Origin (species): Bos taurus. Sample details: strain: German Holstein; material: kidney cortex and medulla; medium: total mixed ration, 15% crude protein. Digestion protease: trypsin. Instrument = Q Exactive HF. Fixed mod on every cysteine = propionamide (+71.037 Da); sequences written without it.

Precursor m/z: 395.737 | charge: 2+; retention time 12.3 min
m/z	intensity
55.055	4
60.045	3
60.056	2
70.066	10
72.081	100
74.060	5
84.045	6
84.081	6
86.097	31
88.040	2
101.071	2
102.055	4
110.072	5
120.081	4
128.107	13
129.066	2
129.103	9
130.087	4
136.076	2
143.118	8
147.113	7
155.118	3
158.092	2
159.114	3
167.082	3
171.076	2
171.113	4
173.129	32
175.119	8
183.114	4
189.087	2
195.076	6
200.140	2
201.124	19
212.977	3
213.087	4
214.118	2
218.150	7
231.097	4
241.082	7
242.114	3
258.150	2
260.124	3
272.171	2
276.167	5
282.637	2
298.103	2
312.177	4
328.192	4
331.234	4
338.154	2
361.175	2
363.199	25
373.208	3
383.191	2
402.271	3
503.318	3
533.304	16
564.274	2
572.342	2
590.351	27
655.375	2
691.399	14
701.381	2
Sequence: VTSTALAK
Estimated confidence: 99%
Mods: none
Molecular formula: C34H63N9O12
Backbone bonds with an ion: 7 of 7
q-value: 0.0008
From protein: Putative phospholipase B-like 2 (PLBD2, Q2KIY5)
Protein's organism: Bos taurus
Residues the ladder does not order: none
Assigned peaks: S immonium 60.045; V immonium 72.081; T immonium 74.060; K-NH3 immonium 84.081; L/I immonium 86.097; y(1)-H2O 129.103; y(1)-NH3 130.087; y(1) 147.113; int TS-H2O 171.076; a(2) 173.129; b(2)-H2O 183.114; int TS 189.087; y(2)-H2O 200.140; b(2) 201.124; y(2) 218.150; int STA-H2O 242.114; int STA 260.124; y(3) 331.234; int TSTA 361.175; int STAL 373.208; y(4) 402.271; y(5) 503.318; y(6)-H2O 572.342; y(6) 590.351; y(7) 691.399